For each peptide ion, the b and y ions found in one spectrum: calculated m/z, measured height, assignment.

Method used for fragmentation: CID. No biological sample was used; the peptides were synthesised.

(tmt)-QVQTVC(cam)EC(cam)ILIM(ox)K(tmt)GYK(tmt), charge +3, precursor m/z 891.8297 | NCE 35
[864.993,100] = y10(2+)
[785.472,75] = b5
[1158.630,75] = y15(2+)
[376.276,50] = y1
[457.297,50] = b2
[539.339,50] = y2
[596.361,50] = y3
[945.503,50] = b6
[1045.067,50] = y13(2+)
[1149.607,50] = b15(2+)
[1213.738,50] = y6
[358.229,25] = b1
[585.356,25] = b3
[686.403,25] = b4
[800.472,25] = y9(2+)
[953.618,25] = y4
[1039.564,25] = b13(2+)
[1100.654,25] = y5
[1326.822,25] = y7

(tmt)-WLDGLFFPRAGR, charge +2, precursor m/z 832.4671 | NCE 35
[644.361,100] = b3
[1020.574,68] = y9
[814.466,15] = b5
[745.411,14] = b11(2+)
[510.791,9] = y9(2+)
[416.250,6] = b1
[961.534,6] = b6
[529.334,5] = b2
[1108.603,5] = b7
[556.331,4] = y5
[701.382,4] = b4
[1489.815,4] = b11
[703.400,3] = y6
[1135.601,3] = y10
[1248.685,3] = y11
[624.846,2] = y11(2+)
[681.382,2] = b9(2+)
[850.468,2] = y7
[1361.757,2] = b9
[568.304,1] = y10(2+)
[716.901,1] = b10(2+)
[963.552,1] = y8

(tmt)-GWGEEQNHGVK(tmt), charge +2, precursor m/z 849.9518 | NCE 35
[532.366,100] = y3
[376.276,88] = y1
[659.335,69] = b4
[669.424,64] = y4
[788.378,64] = b5
[1030.479,64] = b7
[1167.538,62] = b8
[1323.628,52] = b10
[585.309,38] = y8(2+)
[916.436,38] = b6
[1040.569,38] = y7
[783.467,36] = y5
[1226.633,31] = y9
[584.273,29] = b8(2+)
[612.783,29] = b9(2+)
[1224.560,29] = b9
[911.526,24] = y6
[473.271,21] = b2
[475.344,21] = y2
[706.860,19] = y10(2+)
[287.192,17] = b1
[530.292,12] = b3
[662.318,12] = b10(2+)
[1169.611,12] = y8
[613.820,7] = y9(2+)
[1412.712,7] = y10

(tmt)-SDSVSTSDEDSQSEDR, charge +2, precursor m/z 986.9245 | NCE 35
[721.311,100] = y6
[1252.538,75] = b10
[1008.468,51] = b8
[965.381,44] = y8
[432.229,34] = b2
[1541.620,27] = y14
[1355.519,23] = y12
[1798.730,18] = b15
[618.330,17] = b4
[705.362,16] = b5
[836.338,13] = y7
[519.261,12] = b3
[1137.511,12] = b9
[1167.440,9] = y10
[806.409,8] = b6
[893.441,6] = b7
[1268.487,6] = y11
[1683.703,6] = b14
[290.146,5] = y2
[1080.408,5] = y9
[1454.588,5] = y13
[1467.628,4] = b12
[1656.647,4] = y15
[317.202,3] = b1
[1339.570,3] = b11
[506.221,2] = y4
[1554.661,2] = b13
[419.188,1] = y3
[634.279,1] = y5

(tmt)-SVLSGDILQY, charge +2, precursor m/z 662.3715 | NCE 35
[901.519,100] = b7
[1014.603,60] = b8
[788.435,22] = b6
[310.140,21] = y2
[529.355,19] = b3
[423.224,14] = y3
[416.271,6] = b2
[616.387,6] = b4
[795.388,5] = y7
[908.472,4] = y8
[1142.662,4] = b9
[536.308,2] = y4
[708.356,2] = y6
[673.408,1] = b5

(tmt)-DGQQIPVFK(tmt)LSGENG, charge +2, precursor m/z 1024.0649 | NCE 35
[1276.710,100] = y10
[771.420,68] = b5
[658.336,65] = b4
[929.527,41] = b13(2+)
[986.549,37] = b14(2+)
[736.437,34] = b9(2+)
[792.979,27] = b10(2+)
[836.495,24] = b11(2+)
[967.541,20] = b7
[530.277,15] = b3
[865.006,15] = b12(2+)
[1080.589,15] = y8
[933.520,13] = y7
[1702.932,12] = y14
[1389.794,11] = y11
[345.197,10] = b1
[1114.609,7] = b8
[1517.853,5] = y12
[402.219,3] = b2
[868.473,3] = b6
[1179.657,3] = y9
[1471.867,3] = b9
[695.401,1] = y11(2+)
[759.430,1] = y12(2+)
[851.970,1] = y14(2+)
[1584.951,1] = b10

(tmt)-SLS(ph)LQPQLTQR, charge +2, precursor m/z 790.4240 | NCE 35
[838.427,100] = b5
[983.563,60] = y8
[870.479,32] = y7
[430.286,26] = b2
[404.225,15] = y3
[317.202,13] = b1
[517.309,13] = y4
[1176.623,10] = b8
[1150.562,9] = y9
[710.369,8] = b4
[1063.539,8] = b7
[1405.729,6] = b10
[645.368,5] = y5
[303.178,3] = y2
[575.784,3] = y9(2+)
[935.480,3] = b6
[597.285,2] = b3
[632.326,2] = y10(2+)
[1263.646,2] = y10
[492.285,1] = y8(2+)

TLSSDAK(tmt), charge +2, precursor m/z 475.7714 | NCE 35
[736.404,100] = y5
[215.139,36] = b2
[447.313,36] = y2
[376.276,34] = y1
[368.706,30] = y5(2+)
[562.340,25] = y3
[649.372,24] = y4
[504.230,21] = b5
[302.171,11] = b3
[575.267,9] = b6
[389.203,4] = b4
[425.248,4] = y6(2+)
[325.190,2] = y4(2+)

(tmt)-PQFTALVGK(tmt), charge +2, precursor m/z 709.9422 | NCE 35
[433.297,100] = y2
[986.587,85] = b7
[645.450,78] = y4
[887.519,76] = b6
[817.534,72] = y6
[532.366,69] = y3
[376.276,68] = y1
[602.350,68] = b3
[774.435,65] = b5
[964.603,48] = y7
[455.282,42] = b2
[716.487,37] = y5
[1043.609,29] = b8
[703.398,28] = b4
[1092.661,11] = y8
[546.834,7] = y8(2+)
[358.747,5] = y5(2+)